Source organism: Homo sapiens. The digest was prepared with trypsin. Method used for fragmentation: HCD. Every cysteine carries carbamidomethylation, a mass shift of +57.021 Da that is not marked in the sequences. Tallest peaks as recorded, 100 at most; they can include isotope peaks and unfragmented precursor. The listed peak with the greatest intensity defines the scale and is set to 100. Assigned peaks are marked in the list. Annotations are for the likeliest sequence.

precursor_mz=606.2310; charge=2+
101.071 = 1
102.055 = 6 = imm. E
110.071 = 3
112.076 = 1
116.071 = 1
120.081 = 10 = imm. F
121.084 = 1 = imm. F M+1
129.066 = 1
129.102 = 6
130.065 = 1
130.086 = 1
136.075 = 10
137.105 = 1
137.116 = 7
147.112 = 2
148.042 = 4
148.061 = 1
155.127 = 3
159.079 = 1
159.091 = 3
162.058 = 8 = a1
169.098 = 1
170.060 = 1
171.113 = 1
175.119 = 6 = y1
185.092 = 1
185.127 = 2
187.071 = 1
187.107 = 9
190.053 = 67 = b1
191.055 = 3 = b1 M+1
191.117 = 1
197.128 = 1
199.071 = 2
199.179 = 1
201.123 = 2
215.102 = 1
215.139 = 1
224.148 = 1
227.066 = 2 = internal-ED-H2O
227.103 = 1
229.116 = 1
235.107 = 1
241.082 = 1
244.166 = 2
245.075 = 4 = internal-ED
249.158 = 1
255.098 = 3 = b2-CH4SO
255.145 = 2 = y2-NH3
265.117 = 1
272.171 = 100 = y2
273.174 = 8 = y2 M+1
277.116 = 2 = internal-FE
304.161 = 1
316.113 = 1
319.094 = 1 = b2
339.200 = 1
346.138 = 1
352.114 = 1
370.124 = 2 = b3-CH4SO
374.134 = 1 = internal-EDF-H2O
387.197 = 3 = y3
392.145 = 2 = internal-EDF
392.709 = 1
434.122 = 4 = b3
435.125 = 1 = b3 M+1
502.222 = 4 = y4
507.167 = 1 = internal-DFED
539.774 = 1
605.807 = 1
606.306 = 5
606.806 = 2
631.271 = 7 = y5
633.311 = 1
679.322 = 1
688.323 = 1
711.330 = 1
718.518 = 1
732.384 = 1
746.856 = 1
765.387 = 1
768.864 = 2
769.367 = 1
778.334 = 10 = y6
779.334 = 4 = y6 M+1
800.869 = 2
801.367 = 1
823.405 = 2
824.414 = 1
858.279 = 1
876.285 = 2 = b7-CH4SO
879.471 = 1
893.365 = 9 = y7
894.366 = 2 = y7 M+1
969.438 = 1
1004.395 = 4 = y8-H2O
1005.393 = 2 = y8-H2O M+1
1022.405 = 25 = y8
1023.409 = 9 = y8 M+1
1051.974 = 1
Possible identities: {"[Acetyl]-M[Oxidation]EDFEDDPR": "99%"}
PTMs: acetylation on the N-terminus and oxidation on M1 | Formula: C49H70N12O22S | Protein: WD repeat-containing protein 13 (WDR13, Q9H1Z4) | Protein positions: 93-101 | Taxon: Homo sapiens | Measured neutral mass: 1210.447 Da